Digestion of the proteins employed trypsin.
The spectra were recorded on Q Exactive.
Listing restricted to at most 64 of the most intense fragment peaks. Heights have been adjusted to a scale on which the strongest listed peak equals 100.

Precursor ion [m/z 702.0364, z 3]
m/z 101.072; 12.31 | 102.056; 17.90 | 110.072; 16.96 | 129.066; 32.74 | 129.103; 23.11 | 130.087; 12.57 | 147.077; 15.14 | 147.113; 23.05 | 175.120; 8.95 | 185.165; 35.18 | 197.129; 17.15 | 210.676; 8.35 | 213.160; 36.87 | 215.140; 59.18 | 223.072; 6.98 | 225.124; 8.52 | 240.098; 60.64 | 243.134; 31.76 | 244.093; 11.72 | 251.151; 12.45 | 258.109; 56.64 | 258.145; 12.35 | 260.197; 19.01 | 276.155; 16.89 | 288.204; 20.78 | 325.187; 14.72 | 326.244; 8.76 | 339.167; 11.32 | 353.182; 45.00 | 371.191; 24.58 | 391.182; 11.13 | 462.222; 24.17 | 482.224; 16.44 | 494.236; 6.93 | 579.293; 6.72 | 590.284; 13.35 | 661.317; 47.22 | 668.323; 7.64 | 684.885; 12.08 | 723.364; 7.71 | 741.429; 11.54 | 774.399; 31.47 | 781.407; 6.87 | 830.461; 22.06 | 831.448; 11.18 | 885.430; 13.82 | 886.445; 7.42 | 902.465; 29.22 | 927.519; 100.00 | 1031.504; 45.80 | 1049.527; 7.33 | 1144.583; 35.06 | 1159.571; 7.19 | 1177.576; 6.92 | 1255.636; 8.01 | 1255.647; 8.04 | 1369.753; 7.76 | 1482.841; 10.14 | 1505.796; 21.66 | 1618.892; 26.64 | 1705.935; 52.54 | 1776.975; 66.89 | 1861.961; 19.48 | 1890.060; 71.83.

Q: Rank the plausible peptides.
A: EINEIHIAEQPPSKEELK
Match confidence: 99%

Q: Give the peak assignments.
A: [(101.07, "Q immonium"), (102.06, "a1+"), (110.07, "H immonium"), (129.10, "y1-H2O+"), (130.09, "y1-NH3+"), (147.11, "y1+"), (215.14, "a2+"), (225.12, "b2-H2O+"), (243.13, "b2+"), (260.20, "y2+"), (339.17, "b3-H2O+"), (494.24, "int(NEIH)"), (668.32, "int(PPSKEE)"), (830.46, "y7+"), (831.45, "b7-H2O+"), (902.47, "b8-H2O+"), (927.52, "y8+"), (1031.50, "b9-H2O+"), (1049.53, "b9+"), (1159.57, "b10-H2O+"), (1177.58, "b10+"), (1255.65, "y11+"), (1505.80, "y13+"), (1618.89, "y14+"), (1861.96, "y16+")]

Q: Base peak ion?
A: The ion y8+ gives the peak at m/z 927.519; it corresponds to the last 8 residues (PPSKEELK), charge 1+.

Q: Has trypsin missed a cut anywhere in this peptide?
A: Count: 1. Location: after K14.

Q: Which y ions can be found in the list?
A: y1, y2, y7, y8, y11, y13, y14 and y16.